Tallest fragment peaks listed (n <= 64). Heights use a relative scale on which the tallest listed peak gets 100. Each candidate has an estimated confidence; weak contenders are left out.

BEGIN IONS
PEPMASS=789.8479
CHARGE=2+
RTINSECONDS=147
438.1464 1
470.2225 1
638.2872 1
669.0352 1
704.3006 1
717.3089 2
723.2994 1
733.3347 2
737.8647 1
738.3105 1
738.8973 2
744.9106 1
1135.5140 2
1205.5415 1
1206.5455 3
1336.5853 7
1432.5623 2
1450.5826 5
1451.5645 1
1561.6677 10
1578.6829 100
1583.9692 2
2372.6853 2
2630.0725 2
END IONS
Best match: NQMAEKDEYEH[+57.0215]K
Assignment confidence: 10%
Could also be: NQMAE[+57.0215]KDEYEHK, 5%; NQMAEKD[+57.0215]EYEHK, 5%; NQMAEKDE[+57.0215]YEHK, 5%
Explained peaks (top candidate):
| m/z | ion |
|---|---|
| 1205.5415 | y9 |
| 1336.5853 | y10 |
| 1432.5623 | b11 |
| 1578.6829 | precursor |

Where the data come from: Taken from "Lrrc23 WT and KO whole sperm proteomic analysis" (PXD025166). Source species: Mus musculus. Sample conditions: material: sperm; genotype: wild type; extract: urea lysate, trypsin digest. The peptides come from proteins digested with trypsin. Analysis was carried out on timsTOF Pro.